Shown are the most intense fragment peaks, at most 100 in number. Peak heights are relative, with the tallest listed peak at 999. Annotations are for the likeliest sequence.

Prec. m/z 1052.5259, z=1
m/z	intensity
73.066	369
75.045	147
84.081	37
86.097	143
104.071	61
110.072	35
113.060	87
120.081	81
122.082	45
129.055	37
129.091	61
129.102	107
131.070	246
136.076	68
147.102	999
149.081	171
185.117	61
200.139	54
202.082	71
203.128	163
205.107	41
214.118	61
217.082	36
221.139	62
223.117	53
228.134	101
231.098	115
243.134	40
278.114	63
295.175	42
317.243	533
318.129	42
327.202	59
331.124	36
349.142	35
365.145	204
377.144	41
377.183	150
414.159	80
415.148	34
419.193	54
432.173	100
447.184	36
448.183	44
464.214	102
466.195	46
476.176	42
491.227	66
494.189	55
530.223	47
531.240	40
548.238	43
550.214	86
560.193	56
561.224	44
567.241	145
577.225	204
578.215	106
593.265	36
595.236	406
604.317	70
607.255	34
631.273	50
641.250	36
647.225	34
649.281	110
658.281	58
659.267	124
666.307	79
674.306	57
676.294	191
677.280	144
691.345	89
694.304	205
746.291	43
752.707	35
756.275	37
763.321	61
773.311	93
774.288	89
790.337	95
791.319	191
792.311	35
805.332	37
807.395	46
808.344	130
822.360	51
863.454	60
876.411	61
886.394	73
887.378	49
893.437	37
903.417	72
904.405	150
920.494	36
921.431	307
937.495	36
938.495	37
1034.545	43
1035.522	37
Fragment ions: b2 231.10, b3 318.13, b4 432.17, b5 595.24, b6 694.30, b7 808.34, b8 921.43, b4-H2O 414.16, b4-NH3 415.15, b5-H2O 577.23, b5-NH3 578.22, b6-H2O 676.29, b6-NH3 677.28, b7-H2O 790.34, b7-NH3 791.32, b8-H2O 903.42, b8-NH3 904.41, a5 567.24, a6 666.31, a8 893.44, internal VNI 327.20, internal ESN 331.12, internal SNY 365.15, internal NYV 377.18, internal SNYV 464.21, internal NYVN 491.23, internal ESNY 494.19, Imm-L/I 86.10, Imm-Y 136.08
Candidate: TESNYVNIL
Certainty: secure
Mass error: +0.0 ppm
Matched intensity: 38%
Bonds covered: 7 of 8
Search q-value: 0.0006
Protein match: Protein ECT2 (ECT2, Q9H8V3)
Species: Homo sapiens
Observed mass: 1051.519 Da

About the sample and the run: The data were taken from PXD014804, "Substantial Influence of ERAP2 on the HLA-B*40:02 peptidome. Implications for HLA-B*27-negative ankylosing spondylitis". Taxonomy: Homo sapiens. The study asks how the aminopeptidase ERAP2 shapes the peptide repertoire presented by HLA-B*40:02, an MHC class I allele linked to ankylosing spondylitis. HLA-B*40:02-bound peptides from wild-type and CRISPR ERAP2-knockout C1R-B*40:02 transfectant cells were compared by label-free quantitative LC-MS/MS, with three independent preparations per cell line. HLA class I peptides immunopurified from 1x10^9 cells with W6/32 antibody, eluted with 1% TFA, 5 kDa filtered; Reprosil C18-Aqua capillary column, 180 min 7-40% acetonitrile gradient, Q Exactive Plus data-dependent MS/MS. Conditions of this sample: strain: HMy2.C1R transfected with HLA-B*40:02; material: B lymphoblastoid cells; extract: HLA class I-bound peptides (W6/32 immunoaffinity, acid elution). The peptides were analyzed without enzymatic digestion. Tandem mass spectra were obtained by HCD.